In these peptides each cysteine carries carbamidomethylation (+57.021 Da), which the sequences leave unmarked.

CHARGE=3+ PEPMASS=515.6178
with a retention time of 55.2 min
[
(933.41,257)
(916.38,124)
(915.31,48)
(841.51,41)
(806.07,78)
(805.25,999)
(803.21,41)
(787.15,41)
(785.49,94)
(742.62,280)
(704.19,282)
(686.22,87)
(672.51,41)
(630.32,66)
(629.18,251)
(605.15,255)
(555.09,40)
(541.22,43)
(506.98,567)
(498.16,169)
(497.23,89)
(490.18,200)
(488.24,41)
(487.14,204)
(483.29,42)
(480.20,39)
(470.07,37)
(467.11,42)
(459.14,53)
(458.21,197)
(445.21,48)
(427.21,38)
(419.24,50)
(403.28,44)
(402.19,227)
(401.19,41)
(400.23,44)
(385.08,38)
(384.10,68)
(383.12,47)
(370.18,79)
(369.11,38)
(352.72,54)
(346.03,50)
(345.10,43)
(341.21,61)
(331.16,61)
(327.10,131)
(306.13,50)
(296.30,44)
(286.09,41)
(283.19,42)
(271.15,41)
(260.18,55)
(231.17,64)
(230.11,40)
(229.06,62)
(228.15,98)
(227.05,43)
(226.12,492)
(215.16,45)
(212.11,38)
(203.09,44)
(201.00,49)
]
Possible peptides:
* GATEVDMVINIAALK - confident, 99%
Calculated mass: 1543.8280 Da
Mass error: +2.3 ppm
Backbone bonds with an ion: 8 of 14
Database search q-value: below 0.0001
From protein: Deoxyribose-phosphate aldolase (deoC, P39121)
Species: Bacillus subtilis
Stretches of unproven order: G1-V5, N10-I11, L14-K15
Ions assigned: 260.18: y2, 331.16: y3, 402.19: y4, 403.28: y4 isotope, 458.21: b5, 459.14: b5 isotope, 487.14: y9 2+, 497.23: y5-H2O, 506.98: b10-H2O 2+, 686.22: b7-H2O, 704.19: b7, 803.21: b8, 841.51: y8, 916.38: b9

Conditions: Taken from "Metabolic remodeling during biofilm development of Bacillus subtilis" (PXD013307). Taxon: Bacillus subtilis subsp. subtilis NCIB 3610 = ATCC 6051 = DSM 10. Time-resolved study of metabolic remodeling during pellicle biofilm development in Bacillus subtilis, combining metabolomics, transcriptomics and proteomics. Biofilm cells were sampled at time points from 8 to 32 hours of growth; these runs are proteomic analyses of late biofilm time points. Conditions of this sample: strain: NCIB 3610; material: pellicle biofilm cells; time: 32 h. Proteins were cut into peptides with trypsin. Fragmentation mode: HCD. Low-resolution MS/MS; allow 0.5 m/z on fragment masses.